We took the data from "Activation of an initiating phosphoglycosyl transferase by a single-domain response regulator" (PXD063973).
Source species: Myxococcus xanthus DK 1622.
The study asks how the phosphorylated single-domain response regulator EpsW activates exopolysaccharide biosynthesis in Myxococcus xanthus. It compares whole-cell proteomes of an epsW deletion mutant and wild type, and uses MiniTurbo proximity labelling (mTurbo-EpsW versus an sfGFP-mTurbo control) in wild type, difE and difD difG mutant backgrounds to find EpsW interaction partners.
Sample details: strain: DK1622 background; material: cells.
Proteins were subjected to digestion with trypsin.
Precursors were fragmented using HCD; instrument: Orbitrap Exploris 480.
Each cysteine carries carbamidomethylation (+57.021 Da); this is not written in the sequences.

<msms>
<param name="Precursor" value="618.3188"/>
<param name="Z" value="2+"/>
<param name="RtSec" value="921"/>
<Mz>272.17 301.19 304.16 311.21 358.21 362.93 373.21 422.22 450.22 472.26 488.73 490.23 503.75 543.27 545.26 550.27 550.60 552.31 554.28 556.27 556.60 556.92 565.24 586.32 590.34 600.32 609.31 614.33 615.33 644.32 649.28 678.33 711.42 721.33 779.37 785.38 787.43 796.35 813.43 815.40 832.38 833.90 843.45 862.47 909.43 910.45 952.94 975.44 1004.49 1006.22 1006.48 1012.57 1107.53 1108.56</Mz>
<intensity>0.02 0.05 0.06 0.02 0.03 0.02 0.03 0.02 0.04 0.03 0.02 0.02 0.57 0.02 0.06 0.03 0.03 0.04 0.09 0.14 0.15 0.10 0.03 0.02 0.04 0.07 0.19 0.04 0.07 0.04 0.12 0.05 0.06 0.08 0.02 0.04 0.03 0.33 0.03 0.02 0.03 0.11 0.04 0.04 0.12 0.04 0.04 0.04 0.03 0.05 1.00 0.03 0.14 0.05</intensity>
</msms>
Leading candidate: KTPLFSEEER
Est. probability: 0.99
PTMs: none; Mass error: +3.0 ppm; Intensity explained: 56%; Bond coverage: 6 of 9; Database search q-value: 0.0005; Protein match: Phosphopantetheine adenylyltransferase (coaD, Q1D6Z1); Organism: Myxococcus xanthus; Neutral mass: 1234.623 Da
Interpreted peaks: y2 = 304.16; y5 = 649.28; y6 = 796.35; y7 = 909.43; y8 = 1006.48; y8(2+) = 503.75; y9 = 1107.53; y9-18(2+) = 545.26; prec-18(2+) = 609.31; int PLF = 358.21